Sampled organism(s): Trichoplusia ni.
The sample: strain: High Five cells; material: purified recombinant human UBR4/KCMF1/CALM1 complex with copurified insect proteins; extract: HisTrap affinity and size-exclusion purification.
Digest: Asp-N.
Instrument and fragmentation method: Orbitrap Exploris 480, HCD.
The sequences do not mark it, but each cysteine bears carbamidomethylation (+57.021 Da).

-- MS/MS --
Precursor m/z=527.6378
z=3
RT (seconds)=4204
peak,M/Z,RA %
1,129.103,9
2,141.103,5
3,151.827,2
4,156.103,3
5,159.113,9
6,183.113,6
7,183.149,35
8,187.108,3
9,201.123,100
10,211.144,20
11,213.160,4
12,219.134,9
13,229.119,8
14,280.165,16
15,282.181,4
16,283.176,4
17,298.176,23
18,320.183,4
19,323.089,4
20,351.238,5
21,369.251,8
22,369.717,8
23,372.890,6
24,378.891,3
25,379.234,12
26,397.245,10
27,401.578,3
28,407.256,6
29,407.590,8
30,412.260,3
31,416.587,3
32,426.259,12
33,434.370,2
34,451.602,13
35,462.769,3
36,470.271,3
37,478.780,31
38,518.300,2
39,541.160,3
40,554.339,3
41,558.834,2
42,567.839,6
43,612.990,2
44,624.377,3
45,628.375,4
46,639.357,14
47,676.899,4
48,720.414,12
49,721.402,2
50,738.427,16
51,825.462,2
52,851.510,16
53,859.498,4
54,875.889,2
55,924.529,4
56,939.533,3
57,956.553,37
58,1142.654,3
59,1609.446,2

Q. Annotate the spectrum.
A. 159.113 (int. SV-28), 183.149 (int. LP-28), 187.108 (int. SV), 201.123 (a2), 211.144 (int. LP), 213.160 (int. VL), 219.134 (y2), 229.119 (b2), 283.176 (int. PGK), 298.176 (a3), 397.245 (int. PLSV), 451.602 (y13^3), 470.271 (y9-17^2), 478.780 (y9^2), 628.375 (y12^2), 639.357 (int. PGKNNK), 676.899 (y13^2), 738.427 (b14^2), 859.498 (y8), 939.533 (y9-17), 956.553 (y9), 1142.654 (y11)

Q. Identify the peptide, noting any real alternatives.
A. DLPLSVPGKNNKVLS
Reliability: 99%
Competing matches: n/a